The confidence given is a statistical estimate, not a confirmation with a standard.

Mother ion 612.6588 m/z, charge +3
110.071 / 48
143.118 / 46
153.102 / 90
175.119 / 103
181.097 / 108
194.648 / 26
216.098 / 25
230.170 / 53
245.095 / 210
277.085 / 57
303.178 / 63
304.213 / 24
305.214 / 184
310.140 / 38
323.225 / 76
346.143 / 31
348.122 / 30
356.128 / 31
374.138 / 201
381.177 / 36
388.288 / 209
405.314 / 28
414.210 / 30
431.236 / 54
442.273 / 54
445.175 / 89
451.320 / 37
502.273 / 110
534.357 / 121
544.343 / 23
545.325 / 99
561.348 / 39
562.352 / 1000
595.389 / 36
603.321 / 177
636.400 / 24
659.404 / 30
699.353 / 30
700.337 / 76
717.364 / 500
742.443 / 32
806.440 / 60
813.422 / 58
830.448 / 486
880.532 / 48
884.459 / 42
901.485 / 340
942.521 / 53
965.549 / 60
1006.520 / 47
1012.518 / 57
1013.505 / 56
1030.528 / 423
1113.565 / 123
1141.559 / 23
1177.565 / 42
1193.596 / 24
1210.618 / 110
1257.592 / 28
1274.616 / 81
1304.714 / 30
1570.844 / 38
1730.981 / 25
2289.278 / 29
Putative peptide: (+304.21)-KEPM(+15.99)EALNTAQGAR
ID confidence: moderate
Other contenders: K(+304.21)EPM(+15.99)EALNTAQGAR, very low
Protein match: RGD1563224 protein (Tmem65, A1L1L9) | Location: 54-67 | Organism: Rattus norvegicus | Neutral mass: 1834.955 Da
Assigned peaks (top candidate): 175.12 y1, 216.10 int(NT), 245.10 int(PM(+15.99)), 277.09 int(M(+15.99)E), 303.18 y3, 305.21 intact tag, 348.12 int(M(+15.99)EA), 356.13 int(EPM(+15.99)-18), 374.14 int(EPM(+15.99)), 405.31 a1, 414.21 y4-17, 431.24 y4, 445.18 int(PM(+15.99)EA), 502.27 y5, 534.36 a2, 544.34 b2-18, 545.33 b2-17, 562.35 b2, 603.32 y6, 659.40 b3, 699.35 y7-18, 700.34 y7-17, 717.36 y7, 742.44 b4-64, 806.44 b4, 813.42 y8-17, 830.45 y8, 884.46 y9-17, 901.49 y9, 942.52 b6-64, 1006.52 b6, 1012.52 y10-18, 1013.51 y10-17, 1030.53 y10, 1113.57 y11-64, 1177.57 y11, 1210.62 y12-64, 1257.59 y12-17, 1274.62 y12

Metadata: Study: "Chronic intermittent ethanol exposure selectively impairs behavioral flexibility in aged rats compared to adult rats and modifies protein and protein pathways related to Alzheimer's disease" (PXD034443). Origin (species): Rattus norvegicus. Young adult (8 weeks) and aged (70 weeks) rats received ethanol or water by gavage every other day ten times, then were tested for spatial memory and behavioral flexibility. Hippocampal proteomes and phosphoproteomes were compared between ethanol- and water-treated rats within each age group using TMTpro multiplexing, with one plex per age group fractionated into many runs. The sample: material: hippocampus; time: young adult (8 weeks old at start); tmt mix: ethanol gavage and water gavage rats; fraction: 12. Proteins were cut into peptides with trypsin. Source instrument: Q Exactive HF.